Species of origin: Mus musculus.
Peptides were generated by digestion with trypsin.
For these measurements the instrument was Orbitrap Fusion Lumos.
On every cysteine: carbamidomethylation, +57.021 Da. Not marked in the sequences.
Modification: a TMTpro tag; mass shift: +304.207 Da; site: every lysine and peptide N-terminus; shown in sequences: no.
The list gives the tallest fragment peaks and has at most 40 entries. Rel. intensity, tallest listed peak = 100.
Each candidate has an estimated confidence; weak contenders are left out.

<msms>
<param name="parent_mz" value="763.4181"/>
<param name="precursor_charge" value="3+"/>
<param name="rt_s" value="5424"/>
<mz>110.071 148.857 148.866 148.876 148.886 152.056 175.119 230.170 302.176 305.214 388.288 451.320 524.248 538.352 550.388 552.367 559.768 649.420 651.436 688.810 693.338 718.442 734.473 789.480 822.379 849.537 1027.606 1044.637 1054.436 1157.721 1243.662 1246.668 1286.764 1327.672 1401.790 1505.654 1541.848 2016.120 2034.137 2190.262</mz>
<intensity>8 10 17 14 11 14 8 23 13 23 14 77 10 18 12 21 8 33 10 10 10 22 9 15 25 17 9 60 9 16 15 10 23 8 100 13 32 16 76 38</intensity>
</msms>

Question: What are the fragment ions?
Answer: y1+ (451.320); y2+ (552.367); y3+ (649.420); b6+ (1044.637); b7+ (1157.721); b8+ (1286.764); b9+ (1401.790); y4-H3PO4+ (718.442); y5-H3PO4+ (789.480); b6-NH3+ (1027.606); b11-H3PO4+ (1541.848); cleaved tag (305.214)

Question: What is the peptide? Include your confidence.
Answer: LREVIEIEDAS[+79.9663]PTK
Est. probability: 99%
Not ruled out: none in contention

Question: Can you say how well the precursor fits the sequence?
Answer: Error in ppm: +0.1 (calculated m/z 763.4180).